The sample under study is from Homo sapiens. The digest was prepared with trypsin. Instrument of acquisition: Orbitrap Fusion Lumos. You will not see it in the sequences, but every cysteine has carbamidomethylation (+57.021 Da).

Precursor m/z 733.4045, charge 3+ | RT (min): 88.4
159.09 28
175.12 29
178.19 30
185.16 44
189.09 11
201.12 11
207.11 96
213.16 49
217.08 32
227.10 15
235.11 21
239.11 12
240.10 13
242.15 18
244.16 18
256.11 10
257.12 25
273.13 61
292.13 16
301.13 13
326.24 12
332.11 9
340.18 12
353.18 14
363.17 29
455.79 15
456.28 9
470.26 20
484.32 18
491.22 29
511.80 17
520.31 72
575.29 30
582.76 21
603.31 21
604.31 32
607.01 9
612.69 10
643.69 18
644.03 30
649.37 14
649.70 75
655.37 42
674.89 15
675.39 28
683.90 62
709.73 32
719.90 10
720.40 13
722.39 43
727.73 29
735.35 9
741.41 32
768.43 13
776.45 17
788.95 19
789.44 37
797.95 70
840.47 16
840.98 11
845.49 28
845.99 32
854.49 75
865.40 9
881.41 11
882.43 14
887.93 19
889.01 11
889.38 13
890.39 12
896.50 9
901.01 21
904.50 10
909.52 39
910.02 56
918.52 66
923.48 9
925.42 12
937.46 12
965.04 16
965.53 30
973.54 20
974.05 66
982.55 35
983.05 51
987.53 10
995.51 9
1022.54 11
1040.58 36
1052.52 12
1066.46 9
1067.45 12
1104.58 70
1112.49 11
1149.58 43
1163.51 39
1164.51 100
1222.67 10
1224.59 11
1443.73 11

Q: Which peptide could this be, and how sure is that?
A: AYQQILDVLDENRRPVLR - 99%

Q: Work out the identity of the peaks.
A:
175.12 → y1+
484.32 → y4+
455.79 → y7++
520.31 → y8++
683.90 → y11++
741.41 → y12++
797.95 → y13++
854.49 → y14++
918.52 → y15++
612.69 → y15+++
982.55 → y16++
655.37 → y16+++
709.73 → y17+++
235.11 → b2+
363.17 → b3+
491.22 → b4+
604.31 → b5+
511.80 → y8-NH3++
674.89 → y11-H2O++
675.39 → y11-NH3++
788.95 → y13-H2O++
789.44 → y13-NH3++
845.49 → y14-H2O++
845.99 → y14-NH3++
909.52 → y15-H2O++
910.02 → y15-NH3++
973.54 → y16-H2O++
974.05 → y16-NH3++
207.11 → a2+
727.73 → p-NH3+++
185.16 → VL-CO internal
213.16 → VL internal
242.15 → QI internal
257.12 → QQ internal
292.13 → YQ internal
470.26 → QILD internal
983.05 → y16++ 13C